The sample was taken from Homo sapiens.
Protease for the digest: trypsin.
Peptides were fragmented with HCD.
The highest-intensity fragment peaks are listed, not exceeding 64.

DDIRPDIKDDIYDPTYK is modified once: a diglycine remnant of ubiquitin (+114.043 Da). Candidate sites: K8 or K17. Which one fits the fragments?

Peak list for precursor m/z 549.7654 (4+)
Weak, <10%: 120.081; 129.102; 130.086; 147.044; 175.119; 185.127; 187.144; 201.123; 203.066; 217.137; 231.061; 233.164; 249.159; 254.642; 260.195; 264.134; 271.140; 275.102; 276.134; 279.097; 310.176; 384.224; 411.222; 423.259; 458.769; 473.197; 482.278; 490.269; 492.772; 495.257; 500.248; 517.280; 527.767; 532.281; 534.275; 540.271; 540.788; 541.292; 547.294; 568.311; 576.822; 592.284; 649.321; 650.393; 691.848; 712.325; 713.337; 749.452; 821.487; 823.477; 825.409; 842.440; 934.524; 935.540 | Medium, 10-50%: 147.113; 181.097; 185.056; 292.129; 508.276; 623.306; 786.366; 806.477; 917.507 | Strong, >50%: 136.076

The residue carrying it is K8: DDIRPDIK(+114.04)DDIYDPTYK. The signal assigned to y1 at 147.113, y4 at 508.276 and y6 at 786.366 is compatible with K8 and not with K17.

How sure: 0.99
Annotated peaks: 129.102 -> y1-H2O | 130.086 -> y1-NH3 | 136.076 -> immonium Y | 147.113 -> y1 | 203.066 -> a2 | 231.061 -> b2 | 254.642 -> y4^2+ | 279.097 -> internal-YD | 310.176 -> y2 | 411.222 -> y3 | 473.197 -> internal-K(+114.04)DD | 482.278 -> internal-DIRP | 490.269 -> y4-H2O | 500.248 -> b4 | 508.276 -> y4 | 534.275 -> b8^2+ | 568.311 -> internal-PDIK(+114.04) | 623.306 -> y5 | 712.325 -> b6 | 713.337 -> b6 isotope | 786.366 -> y6 | 825.409 -> b7